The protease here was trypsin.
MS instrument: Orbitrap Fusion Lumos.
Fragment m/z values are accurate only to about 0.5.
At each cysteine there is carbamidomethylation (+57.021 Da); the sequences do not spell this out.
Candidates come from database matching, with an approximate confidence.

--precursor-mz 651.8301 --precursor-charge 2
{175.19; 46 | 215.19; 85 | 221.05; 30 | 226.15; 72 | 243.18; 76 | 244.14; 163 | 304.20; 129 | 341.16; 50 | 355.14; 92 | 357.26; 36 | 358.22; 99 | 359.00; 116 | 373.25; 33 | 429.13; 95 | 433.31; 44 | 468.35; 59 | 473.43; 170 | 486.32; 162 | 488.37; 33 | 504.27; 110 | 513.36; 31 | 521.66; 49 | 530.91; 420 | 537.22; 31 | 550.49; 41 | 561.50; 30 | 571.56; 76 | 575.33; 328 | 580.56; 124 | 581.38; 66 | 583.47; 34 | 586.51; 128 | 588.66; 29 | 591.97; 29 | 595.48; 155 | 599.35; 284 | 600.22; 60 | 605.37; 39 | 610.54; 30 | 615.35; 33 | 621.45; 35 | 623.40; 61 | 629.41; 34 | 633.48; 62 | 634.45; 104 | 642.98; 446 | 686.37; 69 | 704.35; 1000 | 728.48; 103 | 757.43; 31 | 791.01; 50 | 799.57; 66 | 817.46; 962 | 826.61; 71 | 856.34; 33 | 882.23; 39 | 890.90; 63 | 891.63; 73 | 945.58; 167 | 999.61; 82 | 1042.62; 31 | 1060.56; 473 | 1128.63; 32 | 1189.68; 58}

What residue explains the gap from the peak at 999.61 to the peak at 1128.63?
Difference 129.02, in line with glutamate (E) (residue mass 129.04).

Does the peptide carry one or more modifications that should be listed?
No, there is none to report.

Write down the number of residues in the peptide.
Peptide length = 11 residues.

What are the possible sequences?
LEDKIEAAEER - 99%

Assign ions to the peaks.
704.35  y6
817.46  y7
1060.56  y9
642.98  p-18^2
530.91  y9^2
575.33  y5
599.35  b5
473.43  y8^2
945.58  y8
486.32  b4
595.48  y10^2
304.20  y2
586.51  y10-18^2
504.27  y4
728.48  b6
358.22  b3
215.19  a2
999.61  b9
243.18  b2
686.37  y6-18
600.22  b5 isotope
468.35  b4-18
1189.68  y10
175.19  y1
433.31  y3
1128.63  b10
1042.62  y9-18

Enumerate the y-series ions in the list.
y1, y2, y3, y4, y5, y6, y7, y8, y9 and y10.